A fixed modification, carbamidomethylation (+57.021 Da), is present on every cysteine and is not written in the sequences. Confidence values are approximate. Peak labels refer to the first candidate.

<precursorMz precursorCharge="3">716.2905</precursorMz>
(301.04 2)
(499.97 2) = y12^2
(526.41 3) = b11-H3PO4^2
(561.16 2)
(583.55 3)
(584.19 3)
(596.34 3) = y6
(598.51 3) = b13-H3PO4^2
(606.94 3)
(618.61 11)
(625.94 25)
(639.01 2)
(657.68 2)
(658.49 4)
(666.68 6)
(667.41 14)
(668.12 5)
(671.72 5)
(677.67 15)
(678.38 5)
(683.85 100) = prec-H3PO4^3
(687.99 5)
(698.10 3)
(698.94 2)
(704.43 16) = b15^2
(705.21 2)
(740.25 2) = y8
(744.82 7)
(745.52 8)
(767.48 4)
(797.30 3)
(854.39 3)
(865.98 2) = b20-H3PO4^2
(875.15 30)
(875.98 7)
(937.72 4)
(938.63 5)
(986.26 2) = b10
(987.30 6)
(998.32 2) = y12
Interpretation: RSSGS[Phospho]PYGGGYGSGGGSGGYGSR (toss-up); alternatively RSS[Phospho]GSPYGGGYGSGGGSGGYGSR (long shot); alternatively RS[Phospho]SGSPYGGGYGSGGGSGGYGSR (long shot)
The doubt is over which residue is modified.

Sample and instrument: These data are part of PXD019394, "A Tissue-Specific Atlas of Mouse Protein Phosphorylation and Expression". The sample analysed here came from Mus musculus. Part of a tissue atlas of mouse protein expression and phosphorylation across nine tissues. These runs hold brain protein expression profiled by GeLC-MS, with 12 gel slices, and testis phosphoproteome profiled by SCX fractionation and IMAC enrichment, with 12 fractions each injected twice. Digestion: trypsin. Spectra from LTQ Orbitrap, fragmentation method CID. MS2 resolution: low (0.5 m/z tolerance).